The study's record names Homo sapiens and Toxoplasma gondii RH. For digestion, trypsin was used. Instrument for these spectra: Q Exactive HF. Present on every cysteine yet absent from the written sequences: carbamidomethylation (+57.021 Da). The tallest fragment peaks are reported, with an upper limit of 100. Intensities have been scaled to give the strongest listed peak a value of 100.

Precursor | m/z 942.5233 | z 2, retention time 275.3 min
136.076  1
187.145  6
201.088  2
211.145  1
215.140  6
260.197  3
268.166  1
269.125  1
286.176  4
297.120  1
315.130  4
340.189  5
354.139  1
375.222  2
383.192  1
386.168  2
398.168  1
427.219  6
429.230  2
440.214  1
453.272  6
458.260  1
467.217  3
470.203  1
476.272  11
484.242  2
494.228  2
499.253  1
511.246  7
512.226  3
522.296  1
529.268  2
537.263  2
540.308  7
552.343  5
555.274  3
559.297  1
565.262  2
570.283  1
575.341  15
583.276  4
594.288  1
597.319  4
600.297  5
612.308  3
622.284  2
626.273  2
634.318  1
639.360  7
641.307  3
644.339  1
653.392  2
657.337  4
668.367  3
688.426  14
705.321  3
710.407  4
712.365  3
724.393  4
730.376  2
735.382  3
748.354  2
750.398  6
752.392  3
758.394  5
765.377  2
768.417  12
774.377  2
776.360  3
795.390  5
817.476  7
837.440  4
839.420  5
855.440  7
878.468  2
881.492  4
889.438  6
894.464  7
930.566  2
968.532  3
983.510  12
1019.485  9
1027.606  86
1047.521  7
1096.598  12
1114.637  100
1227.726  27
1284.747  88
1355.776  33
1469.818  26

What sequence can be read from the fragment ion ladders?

The precursor ion (m/z 942.5233, charge 2+) has a neutral mass of 1883.032 Da.

The y ladder begins at 19.018 (water plus a proton) and is read from the C-terminus:
y2 260.197: +241.179 = a gap that could be K + L/I
y3 375.222: +115.025 = D
y4 476.272: +101.050 = T
y5 575.341: +99.069 = V
y6 688.426: +113.085 = L/I
y7 817.476: +129.050 = E
y8 930.566: +113.090 = L/I
y9 1027.606: +97.040 = P
y10 1114.637: +87.031 = S
y11 1227.726: +113.089 = L/I
y12 1284.747: +57.021 = G
y13 1355.776: +71.029 = A
y14 1469.818: +114.042 = N
Difference between MH+ and the last y ion: 414.22 = an unresolved gap

b series from the N-terminal end, starting value H+ (1.007):
b2 215.140: +214.133 = a gap that could be L/I + T
b3 286.176: +71.036 = A
b5 529.268: +243.092 = a gap that could be D + Q, or E + N, or G + W
b6 600.297: +71.029 = A

The complement of y 1469.818 lies 129.05 from b 286.176: E

So far the sequence reads <214.133>AENAGLSPLELVTD<241.179>, with masses in place of the unread parts. L = Leu or Ile.

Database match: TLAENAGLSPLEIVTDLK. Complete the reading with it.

214.133: TL, 214.132 by calculation
241.179: LK, 241.179 by calculation
Calculated mass 1883.025 Da; observed 1883.032 Da.

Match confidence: 99%
Identified fragments: 260.197: y2; 375.222: y3; 476.272: y4; 575.341: y5; 688.426: y6; 817.476: y7; 930.566: y8; 1027.606: y9; 1114.637: y10; 1227.726: y11; 1284.747: y12; 1355.776: y13; 1469.818: y14; 215.140: b2; 286.176: b3; 529.268: b5; 600.297: b6; 458.260: y4-H2O; 268.166: b3-H2O; 511.246: b5-H2O; 583.276: b6-NH3; 752.392: b8-H2O; 839.420: b9-H2O; 187.145: a2; 201.088: internal AE; 211.145: internal PL; 297.120: internal AEN-H2O; 315.130: internal AEN; 340.189: internal PLE; 386.168: internal AENA; 427.219: internal SPLE; 453.272: internal PLEI; 552.343: internal PLEIV; 653.392: internal PLEIVT